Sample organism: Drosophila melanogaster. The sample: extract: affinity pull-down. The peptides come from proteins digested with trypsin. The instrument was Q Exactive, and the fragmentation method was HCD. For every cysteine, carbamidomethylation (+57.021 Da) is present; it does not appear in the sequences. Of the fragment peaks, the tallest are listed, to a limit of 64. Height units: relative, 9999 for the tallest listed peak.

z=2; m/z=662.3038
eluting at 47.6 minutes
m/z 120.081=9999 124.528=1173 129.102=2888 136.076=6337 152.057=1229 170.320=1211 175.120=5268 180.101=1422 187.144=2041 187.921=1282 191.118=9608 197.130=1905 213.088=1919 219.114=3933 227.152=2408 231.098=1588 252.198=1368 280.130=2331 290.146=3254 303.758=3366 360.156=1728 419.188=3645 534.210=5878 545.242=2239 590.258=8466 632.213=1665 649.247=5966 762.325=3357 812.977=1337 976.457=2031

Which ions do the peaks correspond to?
120.081: immonium F; 175.120: y1; 191.118: a2; 213.088: int ET-H2O; 219.114: b2; 231.098: int ET; 290.146: y2; 419.188: y3; 534.210: y4; 632.213: y5-NH3; 649.247: y5; 762.325: y6; 976.457: y8

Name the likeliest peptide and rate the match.
AFETLLN(deam)DEDR
How sure: 98%
Also possible: -